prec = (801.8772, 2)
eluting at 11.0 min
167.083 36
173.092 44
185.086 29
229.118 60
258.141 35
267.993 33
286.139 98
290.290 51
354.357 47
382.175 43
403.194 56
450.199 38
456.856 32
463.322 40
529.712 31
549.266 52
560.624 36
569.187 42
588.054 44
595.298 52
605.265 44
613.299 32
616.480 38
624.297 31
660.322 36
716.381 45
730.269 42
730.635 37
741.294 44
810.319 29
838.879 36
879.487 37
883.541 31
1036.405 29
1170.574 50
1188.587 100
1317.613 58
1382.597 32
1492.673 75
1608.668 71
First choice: DAVEPSATVEGGEDVK
Chance of being right: 60%
Also possible: nothing close
Peaks accounted for:
mz,ion
1188.587,y12
1317.613,y13
286.139,b3
1170.574,y12-H2O
258.141,a3

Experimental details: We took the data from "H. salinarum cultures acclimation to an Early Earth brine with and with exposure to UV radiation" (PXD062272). Sampled organism(s): Halobacterium salinarum NRC-1. Recorded for this sample: strain: NRC-1; material: cell envelope extract; extract: cell envelope proteins, tryptic digest. Proteolytic enzyme: trypsin. Acquisition was done on maXis.